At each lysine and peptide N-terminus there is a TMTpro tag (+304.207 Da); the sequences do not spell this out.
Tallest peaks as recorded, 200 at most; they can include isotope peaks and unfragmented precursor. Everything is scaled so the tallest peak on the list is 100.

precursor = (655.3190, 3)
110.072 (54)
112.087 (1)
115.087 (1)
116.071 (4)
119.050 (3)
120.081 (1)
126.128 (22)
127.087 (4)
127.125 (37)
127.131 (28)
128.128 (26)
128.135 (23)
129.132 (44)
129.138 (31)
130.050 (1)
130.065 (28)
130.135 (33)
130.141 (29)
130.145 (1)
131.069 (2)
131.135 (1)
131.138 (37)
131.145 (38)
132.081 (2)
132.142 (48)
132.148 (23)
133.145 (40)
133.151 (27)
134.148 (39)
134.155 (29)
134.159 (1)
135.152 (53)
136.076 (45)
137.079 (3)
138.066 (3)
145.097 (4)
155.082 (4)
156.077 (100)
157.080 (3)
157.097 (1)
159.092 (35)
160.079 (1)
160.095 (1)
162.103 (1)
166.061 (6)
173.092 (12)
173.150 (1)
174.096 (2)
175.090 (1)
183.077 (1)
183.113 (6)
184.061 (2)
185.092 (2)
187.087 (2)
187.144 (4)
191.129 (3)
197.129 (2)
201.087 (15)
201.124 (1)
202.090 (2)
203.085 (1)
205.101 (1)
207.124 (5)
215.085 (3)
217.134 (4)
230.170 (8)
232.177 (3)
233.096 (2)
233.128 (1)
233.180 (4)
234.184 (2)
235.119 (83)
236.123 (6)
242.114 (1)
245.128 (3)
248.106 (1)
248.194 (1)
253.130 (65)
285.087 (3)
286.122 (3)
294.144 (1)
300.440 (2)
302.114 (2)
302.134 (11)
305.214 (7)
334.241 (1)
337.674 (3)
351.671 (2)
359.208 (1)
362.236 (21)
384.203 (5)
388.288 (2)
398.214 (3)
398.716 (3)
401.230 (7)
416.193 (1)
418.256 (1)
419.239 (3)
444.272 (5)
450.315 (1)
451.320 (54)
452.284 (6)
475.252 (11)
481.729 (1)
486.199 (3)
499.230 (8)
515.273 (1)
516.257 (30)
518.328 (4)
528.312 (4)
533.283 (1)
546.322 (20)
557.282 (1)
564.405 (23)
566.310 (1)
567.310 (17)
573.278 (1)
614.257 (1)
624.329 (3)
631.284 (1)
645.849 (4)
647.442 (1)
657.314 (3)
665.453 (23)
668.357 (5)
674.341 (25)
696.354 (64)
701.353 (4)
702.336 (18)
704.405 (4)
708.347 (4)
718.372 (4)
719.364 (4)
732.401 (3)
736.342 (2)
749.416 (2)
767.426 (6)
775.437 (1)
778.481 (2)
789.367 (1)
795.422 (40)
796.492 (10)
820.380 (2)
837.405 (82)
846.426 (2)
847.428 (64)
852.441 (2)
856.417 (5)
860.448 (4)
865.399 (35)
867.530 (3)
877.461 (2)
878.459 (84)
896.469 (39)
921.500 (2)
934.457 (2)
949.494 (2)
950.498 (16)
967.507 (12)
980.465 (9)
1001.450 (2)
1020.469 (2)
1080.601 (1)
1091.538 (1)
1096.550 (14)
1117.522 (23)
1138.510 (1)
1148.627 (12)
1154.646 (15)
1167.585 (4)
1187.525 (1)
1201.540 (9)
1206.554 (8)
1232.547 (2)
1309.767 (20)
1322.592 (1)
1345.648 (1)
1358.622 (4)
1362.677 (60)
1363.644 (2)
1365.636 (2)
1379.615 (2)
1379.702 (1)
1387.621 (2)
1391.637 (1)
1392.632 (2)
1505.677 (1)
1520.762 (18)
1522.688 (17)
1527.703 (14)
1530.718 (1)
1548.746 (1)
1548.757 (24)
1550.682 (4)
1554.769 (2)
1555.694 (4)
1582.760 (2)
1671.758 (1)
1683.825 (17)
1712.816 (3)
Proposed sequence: GPSWDPFRDWYPH (confidence 99%)
Mods: only the fixed ones
Formula: C88[13C]7H123N21[15N]2O23
Backbone bonds with an ion: 10 of 12
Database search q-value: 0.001
Termini: one end was not made by the enzyme
Stretches of unproven order: P2-S3, F7-R8
Peak identities: 156.077 (y1), 235.119 (y2-H2O), 253.130 (y2), 847.428 (b5), 1362.677 (b9), 110.072 (immonium H), 135.152 (reporter), 132.142 (reporter), 136.076 (immonium Y), 129.132 (reporter), 133.145 (reporter), 134.148 (reporter), 131.145 (reporter), 127.125 (reporter), 131.138 (reporter), 159.092 (immonium W), 865.399 (internal-PFRDWY), 130.135 (reporter), 129.138 (reporter), 516.257 (internal-DPFR), 130.141 (reporter), 134.155 (reporter), 127.131 (reporter), 133.151 (reporter), 128.128 (reporter), 1548.757 (b10), 1117.522 (y8), 128.135 (reporter), 132.148 (reporter), 126.128 (reporter), 362.236 (b1), 546.322 (b3), 1520.762 (a10), 702.336 (internal-PFRDW), 305.214 (cleaved tag), 401.230 (internal-PFR), 236.123 (y2-H2O 13C), 856.417 (b11++), 518.328 (a3), 704.405 (a4), 528.312 (b3-H2O), 157.080 (y1 13C), 732.401 (b4), 486.199 (internal-PSWD), 624.329 (b8++), 137.079 (immonium Y 13C), 138.066 (y1-H2O), 1232.547 (y9), 1020.469 (y7), 416.193 (y3), 120.081 (immonium F), 112.087 (immonium R-NH3), 160.095 (immonium W 13C), 334.241 (a1), 131.135 (reporter), 134.159 (reporter), 1345.648 (b9-NH3), 130.145 (reporter)

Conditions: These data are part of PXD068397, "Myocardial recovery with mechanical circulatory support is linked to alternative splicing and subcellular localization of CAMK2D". Species: Homo sapiens. The peptides come from proteins digested with trypsin. MS used: Q Exactive HF-X. Charge deconvolution was applied to those fragments whose charge was readable.